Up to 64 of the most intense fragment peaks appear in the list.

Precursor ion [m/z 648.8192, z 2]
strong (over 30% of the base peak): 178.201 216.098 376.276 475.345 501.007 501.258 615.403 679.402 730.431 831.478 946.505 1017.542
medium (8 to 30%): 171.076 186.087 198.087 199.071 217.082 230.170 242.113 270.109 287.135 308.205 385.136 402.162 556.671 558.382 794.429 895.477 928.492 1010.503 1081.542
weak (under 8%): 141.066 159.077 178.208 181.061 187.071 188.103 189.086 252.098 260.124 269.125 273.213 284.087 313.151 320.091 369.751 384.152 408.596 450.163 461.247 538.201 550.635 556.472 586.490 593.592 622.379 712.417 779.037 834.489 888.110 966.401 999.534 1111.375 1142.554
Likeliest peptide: TNADTDGM(ox)VK(tmt)
Est. probability: 0.99
Modifications: oxidation on M8 and a TMT 6/10/11-plex tag on K10; Calculated monoisotopic mass: 1295.6230 Da; Intensity explained: 62%; Bond coverage: 8 of 9; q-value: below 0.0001; Source protein: Dihydrolipoyl dehydrogenase, mitochondrial (Dld, O08749); Species: Mus musculus; Measured neutral mass: 1295.624 Da; Order not shown by the fragments: T1-N2
Ions assigned:
y1: 376.276
y4-CH4SO: 615.403
y2: 475.345
b2: 216.098
y7-CH4SO: 946.505
y6-CH4SO: 831.478
y5-CH4SO: 730.431
y4: 679.402
y8-CH4SO: 1017.542
intact tag: 230.170
y5: 794.429
y6: 895.477
y3-CH4SO: 558.382
b4-NH3: 385.136
y7: 1010.503
b2-NH3: 199.071
b3-NH3: 270.109
y8: 1081.542
b3: 287.135
b2-H2O: 198.087
b4: 402.162
y3: 622.379
a2: 188.103
b4-H2O: 384.152
b3-H2O: 269.125
internal DGM(ox): 320.091

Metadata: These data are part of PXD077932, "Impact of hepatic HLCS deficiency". The sample was sourced from Mus musculus. Recorded for this sample: run type: fraction series; material: liver; genotype: Hlcs floxed; time: 24 h fasted; tmt mix: eGFP-injected control and iCre-injected Hlcs liver knockout; fraction: 21. Digestion: trypsin. Acquired on Orbitrap Fusion Lumos with HCD.